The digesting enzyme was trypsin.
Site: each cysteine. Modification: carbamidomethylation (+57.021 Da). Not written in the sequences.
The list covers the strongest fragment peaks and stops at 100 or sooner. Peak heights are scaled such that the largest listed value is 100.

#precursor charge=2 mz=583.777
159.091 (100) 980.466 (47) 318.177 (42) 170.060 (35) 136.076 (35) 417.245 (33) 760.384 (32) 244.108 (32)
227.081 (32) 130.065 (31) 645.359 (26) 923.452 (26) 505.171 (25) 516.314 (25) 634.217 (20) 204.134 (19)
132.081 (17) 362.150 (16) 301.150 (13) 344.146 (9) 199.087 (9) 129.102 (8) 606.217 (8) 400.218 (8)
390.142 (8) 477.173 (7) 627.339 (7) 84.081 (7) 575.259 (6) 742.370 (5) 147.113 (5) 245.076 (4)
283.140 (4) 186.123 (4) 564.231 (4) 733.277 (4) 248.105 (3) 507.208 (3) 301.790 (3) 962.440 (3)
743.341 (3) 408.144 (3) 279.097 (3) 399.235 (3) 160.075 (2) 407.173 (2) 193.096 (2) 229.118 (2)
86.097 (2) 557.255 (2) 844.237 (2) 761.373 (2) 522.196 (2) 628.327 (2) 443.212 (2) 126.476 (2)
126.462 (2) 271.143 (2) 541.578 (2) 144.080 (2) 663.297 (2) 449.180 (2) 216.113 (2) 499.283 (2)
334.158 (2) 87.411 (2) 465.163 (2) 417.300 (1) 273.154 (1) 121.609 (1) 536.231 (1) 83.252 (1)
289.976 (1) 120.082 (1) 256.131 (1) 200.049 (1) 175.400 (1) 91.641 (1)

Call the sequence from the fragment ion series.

The 2+ precursor ion, m/z 583.777, has neutral mass 1165.539 Da.

y ions, from the C-terminus, starting at water plus a proton (19.018):
y1 147.113: +128.095 = K
y2 204.134: +57.021 = G
y3 318.177: +114.043 = N
y4 417.245: +99.068 = V
y5 516.314: +99.069 = V
y6 645.359: +129.045 = E
y7 760.384: +115.025 = D
y8 923.452: +163.068 = Y
y9 980.466: +57.014 = G
MH+ exceeds the last y ion by 186.08, corresponding to W

b ladder from the N-terminus, baseline proton = 1.007:
b2 244.108: +243.101 = a gap that fits D + Q, or E + N, or G + W (order open)
b3 407.173: +163.065 = Y
b4 522.196: +115.023 = D

So the match is WGYDEVVNGK, and its mass works out to 1165.540 Da.

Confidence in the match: very strong
Peak assignments: y1 +K = 147.113 | y2 +G = 204.134 | y3 +N = 318.177 | y4 +V = 417.245 | y5 +V = 516.314 | y6 +E = 645.359 | y7 +D = 760.384 | y8 +Y = 923.452 | y9 +G = 980.466 | b2 +WG = 244.108 | b3 +Y = 407.173 | b4 +D = 522.196 | y1-H2O = 129.102 | y2-H2O = 186.123 | y3-NH3 = 301.150 | y4-H2O = 399.235 | y4-NH3 = 400.218 | y5-NH3 = 499.283 | y6-H2O = 627.339 | y6-NH3 = 628.327 | y7-H2O = 742.370 | a2 = 216.113 | parent-NH3^2+ = 575.259 | EV internal = 229.118 | DE internal = 245.076 | VNG internal = 271.143 | YD internal = 279.097 | DEV internal = 344.146 | DEVV internal = 443.212 | GYDE internal = 465.163 | YDEV internal = 507.208 | immonium K-NH3 = 84.081 | immonium Y = 136.076 | immonium W = 159.091